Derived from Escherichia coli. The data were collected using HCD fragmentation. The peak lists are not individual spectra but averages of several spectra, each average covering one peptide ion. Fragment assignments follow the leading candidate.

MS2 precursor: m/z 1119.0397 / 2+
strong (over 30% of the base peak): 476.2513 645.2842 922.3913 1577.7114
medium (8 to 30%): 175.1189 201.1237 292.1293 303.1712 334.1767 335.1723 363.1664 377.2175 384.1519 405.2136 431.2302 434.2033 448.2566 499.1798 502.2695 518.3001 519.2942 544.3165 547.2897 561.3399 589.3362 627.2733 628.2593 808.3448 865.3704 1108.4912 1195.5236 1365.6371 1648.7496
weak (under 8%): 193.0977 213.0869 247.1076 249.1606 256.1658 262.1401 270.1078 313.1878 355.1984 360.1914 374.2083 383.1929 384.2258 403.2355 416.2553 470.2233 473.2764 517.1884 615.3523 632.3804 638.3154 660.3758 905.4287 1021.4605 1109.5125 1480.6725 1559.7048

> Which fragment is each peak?
y2 +DK (262.1401) | y6 (645.2842) | y7 +Y (808.3448) | y8 +G (865.3704) | y9 +G (922.3913) | y10 +V (1021.4605) | y11 +S (1108.4912) | y12 +S (1195.5236) | y14 +GL (1365.6371) | y16 +PD (1577.7114) | y17 +A (1648.7496) | b3 +AGY (292.1293) | b4 +I (405.2136) | b5 +A (476.2513) | b6 +L (589.3362) | b7 +A (660.3758) | y6-H2O (627.2733) | y6-NH3 (628.2593) | y16-H2O (1559.7048) | a4 (377.2175) | a5 (448.2566) | a6 (561.3399) | a7 (632.3804) | internal-LS (201.1237) | internal-PD (213.0869) | internal-ALA (256.1658) | internal-PDG (270.1078) | internal-GYI (334.1767) | internal-PDGL (383.1929) | internal-PGND (384.1519) | internal-PDGLS (470.2233) | internal-PGNDD (499.1798) | y11 M+1 (1109.5125)

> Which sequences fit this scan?
AGYIALAPDGLSSVGGYPGNDDK (99%)

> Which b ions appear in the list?
b3, b4, b5, b6 and b7.

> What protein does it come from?
Putative hydrolase fragment YghX (yghX, Q7DFU6), residues 83 to 105.

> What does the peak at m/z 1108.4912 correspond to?
For m/z 1108.4912, the assignment is y11: the last 11 residues (SVGGYPGNDDK), charge 1+.

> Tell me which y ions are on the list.
y2, y6, y7, y8, y9, y10, y11, y12, y14, y16 and y17.